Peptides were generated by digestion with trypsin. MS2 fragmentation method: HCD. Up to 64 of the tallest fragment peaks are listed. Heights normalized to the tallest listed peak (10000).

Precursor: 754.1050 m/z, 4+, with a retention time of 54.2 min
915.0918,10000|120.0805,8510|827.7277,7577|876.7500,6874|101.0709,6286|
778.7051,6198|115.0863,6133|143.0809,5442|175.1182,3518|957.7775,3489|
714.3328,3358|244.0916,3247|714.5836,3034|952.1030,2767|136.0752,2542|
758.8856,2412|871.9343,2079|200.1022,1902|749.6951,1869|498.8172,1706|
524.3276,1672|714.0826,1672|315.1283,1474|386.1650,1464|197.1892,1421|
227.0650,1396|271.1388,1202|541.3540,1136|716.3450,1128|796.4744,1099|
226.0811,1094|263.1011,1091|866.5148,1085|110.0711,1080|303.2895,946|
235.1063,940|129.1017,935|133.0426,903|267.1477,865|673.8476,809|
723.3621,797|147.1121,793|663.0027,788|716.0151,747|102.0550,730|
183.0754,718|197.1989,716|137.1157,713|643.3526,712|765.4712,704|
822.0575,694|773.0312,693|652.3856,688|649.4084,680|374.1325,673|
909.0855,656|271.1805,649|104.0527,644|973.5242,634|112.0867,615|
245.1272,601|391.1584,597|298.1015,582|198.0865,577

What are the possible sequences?
1) AAQDFFSTC(+57.02)RSPEAC(+57.02)C(+57.02)ELTLQPLRR 99%

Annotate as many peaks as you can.
101.0709  Q immonium
102.0550  E immonium
112.0867  R-NH3 immonium
115.0863  a2
120.0805  F immonium
133.0426  C(cam) immonium
143.0809  b2
175.1182  y1
200.1022  int AQ
235.1063  int FS
244.0916  int QD
263.1011  int DF
271.1388  b3
271.1805  y4(2+)
315.1283  int AQD
386.1650  b4
391.1584  int QDF
498.8172  y8(2+)
524.3276  y4-NH3
541.3540  y4
643.3526  y10(2+)
652.3856  y5-NH3
716.0151  y17(3+)
716.3450  y17(3+) 13C
723.3621  y11(2+)
749.6951  y18(3+)
758.8856  y12(2+)
765.4712  y6-NH3
778.7051  y19(3+)
827.7277  y20(3+)
866.5148  y7-NH3
871.9343  y14(2+)
876.7500  y21(3+)
915.0918  y22(3+)
957.7775  y23(3+)

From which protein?
Uroporphyrinogen decarboxylase (UROD, P06132), residues 51 to 75.